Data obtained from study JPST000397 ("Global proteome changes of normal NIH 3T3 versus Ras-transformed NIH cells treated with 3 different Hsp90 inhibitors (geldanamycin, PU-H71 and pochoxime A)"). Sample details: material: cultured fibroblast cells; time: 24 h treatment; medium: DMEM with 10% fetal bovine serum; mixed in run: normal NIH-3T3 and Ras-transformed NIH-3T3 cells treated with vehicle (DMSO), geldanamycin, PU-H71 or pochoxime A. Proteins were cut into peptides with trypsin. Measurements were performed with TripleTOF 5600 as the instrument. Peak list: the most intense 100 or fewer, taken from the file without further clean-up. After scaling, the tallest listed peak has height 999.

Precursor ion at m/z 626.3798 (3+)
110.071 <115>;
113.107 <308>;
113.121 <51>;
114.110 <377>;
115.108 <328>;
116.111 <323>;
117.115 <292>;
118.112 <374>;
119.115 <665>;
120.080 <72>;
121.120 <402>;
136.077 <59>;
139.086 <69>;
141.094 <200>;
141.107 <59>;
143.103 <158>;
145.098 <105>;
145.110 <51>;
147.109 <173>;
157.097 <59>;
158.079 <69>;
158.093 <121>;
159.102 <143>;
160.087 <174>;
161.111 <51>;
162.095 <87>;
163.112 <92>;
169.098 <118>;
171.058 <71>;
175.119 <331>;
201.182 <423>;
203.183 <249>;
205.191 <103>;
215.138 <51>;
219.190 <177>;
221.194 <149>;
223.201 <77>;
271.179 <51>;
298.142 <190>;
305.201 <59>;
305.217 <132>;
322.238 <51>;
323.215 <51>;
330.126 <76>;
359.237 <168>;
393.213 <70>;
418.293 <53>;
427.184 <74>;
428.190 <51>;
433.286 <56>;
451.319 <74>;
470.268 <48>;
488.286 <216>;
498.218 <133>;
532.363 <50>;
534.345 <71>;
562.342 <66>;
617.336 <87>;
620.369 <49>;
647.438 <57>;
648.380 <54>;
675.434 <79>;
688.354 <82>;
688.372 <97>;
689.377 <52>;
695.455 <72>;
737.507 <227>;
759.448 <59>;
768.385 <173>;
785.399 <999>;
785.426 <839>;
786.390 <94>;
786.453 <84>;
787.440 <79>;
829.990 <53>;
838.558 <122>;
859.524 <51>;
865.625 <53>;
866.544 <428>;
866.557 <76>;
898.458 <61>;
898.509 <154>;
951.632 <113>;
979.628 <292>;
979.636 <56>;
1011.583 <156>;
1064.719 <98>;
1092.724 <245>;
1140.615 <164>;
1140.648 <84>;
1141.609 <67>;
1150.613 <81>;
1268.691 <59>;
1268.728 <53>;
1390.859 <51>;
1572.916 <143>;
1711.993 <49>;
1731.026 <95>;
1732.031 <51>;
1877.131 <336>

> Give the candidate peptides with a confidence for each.
[iTRAQ8plex]-K[iTRAQ8plex]ELIPAEEALR (prob. 99%)

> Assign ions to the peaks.
785.426 y(7), 119.115 tag reporter, 121.120 tag reporter, 114.110 tag reporter, 118.112 tag reporter, 1877.131 prec, 175.119 y(1), 115.108 tag reporter, 116.111 tag reporter, 113.107 tag reporter, 117.115 tag reporter, 1092.724 b(4), 737.507 b(1), 488.286 y(4), 298.142 int. PAE, 768.385 y(7)-NH3, 359.237 y(3), 1140.615 y(10), 1011.583 y(9), 898.509 y(8), 1572.916 b(9)-NH3, 498.218 int. PAEEA, 838.558 a(2), 158.093 y(1)-NH3, 951.632 a(3), 617.336 y(5), 786.453 b(9)-H2O 2+, 688.354 y(6), 866.557 b(2), 427.184 int. PAEE, 393.213 y(7) 2+, 1141.609 y(10) isotope, 979.636 b(3), 113.121 tag reporter, 271.179 y(2)-NH3, 620.369 prec-H2O 3+, 470.268 y(4)-H2O

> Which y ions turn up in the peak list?
y1, y3, y4, y5, y6, y7, y8, y9 and y10.